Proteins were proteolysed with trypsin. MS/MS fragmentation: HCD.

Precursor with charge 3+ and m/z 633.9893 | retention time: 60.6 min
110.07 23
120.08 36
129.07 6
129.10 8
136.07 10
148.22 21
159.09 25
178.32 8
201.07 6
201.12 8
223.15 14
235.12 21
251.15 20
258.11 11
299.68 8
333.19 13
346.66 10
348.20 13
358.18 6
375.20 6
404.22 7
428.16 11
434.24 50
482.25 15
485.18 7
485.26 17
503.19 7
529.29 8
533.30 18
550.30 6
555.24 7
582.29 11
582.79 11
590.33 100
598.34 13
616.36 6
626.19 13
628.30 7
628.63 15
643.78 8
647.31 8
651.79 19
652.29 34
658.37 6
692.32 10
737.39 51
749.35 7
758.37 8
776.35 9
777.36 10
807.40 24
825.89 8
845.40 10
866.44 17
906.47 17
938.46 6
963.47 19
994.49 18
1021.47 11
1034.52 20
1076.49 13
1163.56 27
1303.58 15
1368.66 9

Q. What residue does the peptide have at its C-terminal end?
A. R (arginine).

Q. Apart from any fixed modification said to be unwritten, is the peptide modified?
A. No modification to report.

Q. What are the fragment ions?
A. 333.19 = y3 +TGR | 434.24 = y4 +T | 533.30 = y5 +V | 590.33 = y6 +G | 737.39 = y7 +F | 866.44 = y8 +E | 994.49 = y10 +GA | 550.30 = b5 | 807.40 = b7 +QE | 906.47 = b8 +V | 963.47 = b9 +G | 482.25 = b9^2 | 1034.52 = b10 +A | 1163.56 = b11 +E | 582.29 = b11^2 | 647.31 = b12-NH3^2 | 628.30 = parent-NH3^3 | 129.07 = internal GA | 201.12 = internal VT | 223.15 = internal HL-CO | 251.15 = internal HL | 258.11 = internal QE | 110.07 = Imm-H | 120.08 = Imm-F | 582.79 = b11^2 13C | 628.63 = parent-NH3^3 13C

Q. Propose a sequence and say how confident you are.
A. IGEHLQEVGAEFGVTTGR - high

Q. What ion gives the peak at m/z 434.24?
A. The peak at m/z 434.24 is y4: the last 4 residues (TTGR), charge 1+.

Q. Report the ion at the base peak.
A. The annotation at m/z 590.33 is y6, which stands for the last 6 residues (GVTTGR), charge 1+.

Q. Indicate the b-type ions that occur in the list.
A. b5, b7, b8, b9, b10 and b11.

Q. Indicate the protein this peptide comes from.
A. Adenylosuccinate synthetase (AAT19DRAFT_12170, A0A2T0AFH0, Rhodotorula toruloides), residues 293 to 310; it is shared, with other genes numbering 1.